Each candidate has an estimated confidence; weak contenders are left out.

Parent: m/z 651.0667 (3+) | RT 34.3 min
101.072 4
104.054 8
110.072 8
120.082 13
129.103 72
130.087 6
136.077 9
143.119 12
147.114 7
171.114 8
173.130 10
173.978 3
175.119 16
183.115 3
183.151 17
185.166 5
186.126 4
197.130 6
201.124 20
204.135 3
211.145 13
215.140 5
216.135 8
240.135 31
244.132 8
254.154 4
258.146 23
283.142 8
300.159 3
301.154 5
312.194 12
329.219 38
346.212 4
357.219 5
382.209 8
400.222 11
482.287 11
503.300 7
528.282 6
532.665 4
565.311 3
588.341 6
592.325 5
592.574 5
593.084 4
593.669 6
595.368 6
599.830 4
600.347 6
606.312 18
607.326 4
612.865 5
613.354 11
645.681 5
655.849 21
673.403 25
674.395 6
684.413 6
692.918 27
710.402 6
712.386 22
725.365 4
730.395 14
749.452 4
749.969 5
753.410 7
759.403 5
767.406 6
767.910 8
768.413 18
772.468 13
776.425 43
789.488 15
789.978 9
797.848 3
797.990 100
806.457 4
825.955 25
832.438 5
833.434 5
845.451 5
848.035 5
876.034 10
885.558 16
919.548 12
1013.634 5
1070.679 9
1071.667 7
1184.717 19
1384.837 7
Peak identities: a_2 173.130, y_1 175.119, b_2-H2O 183.115, b_2 201.124, b_3-H2O 240.135, internal-SGV 244.132, b_3 258.146, internal-PIT 312.194, a_4 329.219, b_4 357.219, y_4 503.300, y_6 673.403, y_13-NH3++ 684.413, y_13++ 692.918, y_14++ 749.452, y_7 772.468, y_15++ 797.990, y_17++ 876.034, y_8 885.558, y_18++ 919.548, y_10 1070.679, y_11 1184.717, y_13 1384.837
First choice: ISGVPITVNGKLVGILTNR
Est. probability: 99%
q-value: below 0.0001; Protein: Inosine-5'-monophosphate dehydrogenase (guaB, A0A1M6CIL3); Measured neutral mass: 1950.178 Da; Residues whose order the peaks leave open: T7-V8, G10-K11, G14-I15, L16-N18

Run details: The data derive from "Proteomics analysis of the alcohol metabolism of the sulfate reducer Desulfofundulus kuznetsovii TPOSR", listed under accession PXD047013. The analysed material came from Desulfofundulus sp. TPOSR. Sample conditions: strain: TPOSR (DSM 110707); genome: GCF_011393055.1; material: cells; treatment: lactate (20 mM) as electron donor; time: mid-exponential phase. The proteins had been digested by trypsin. Data were collected with HCD fragmentation on Orbitrap Exploris 480.